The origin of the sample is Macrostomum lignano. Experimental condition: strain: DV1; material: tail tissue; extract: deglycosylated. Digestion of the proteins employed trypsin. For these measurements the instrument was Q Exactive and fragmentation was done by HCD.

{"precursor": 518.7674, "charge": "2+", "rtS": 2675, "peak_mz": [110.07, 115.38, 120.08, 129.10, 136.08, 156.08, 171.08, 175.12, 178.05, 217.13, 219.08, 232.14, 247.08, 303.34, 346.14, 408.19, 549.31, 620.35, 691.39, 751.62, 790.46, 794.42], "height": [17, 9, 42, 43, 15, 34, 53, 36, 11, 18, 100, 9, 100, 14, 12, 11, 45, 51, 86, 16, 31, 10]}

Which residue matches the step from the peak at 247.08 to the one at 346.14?
The gap amounts to 99.06; the matching residue is valine (V) at residue mass 99.07.

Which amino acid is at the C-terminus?
Arginine, written R.

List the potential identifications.
DMVAAGFLGR (prob. 0.99)

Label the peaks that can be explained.
120.08 is immonium F, 175.12 is y1, 219.08 is a2, 232.14 is y2, 247.08 is b2, 346.14 is b3, 549.31 is y5, 620.35 is y6, 691.39 is y7, 790.46 is y8

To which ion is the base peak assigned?
It is a2 at m/z 219.08: the first 2 residues (DM), charge 1+, minus CO.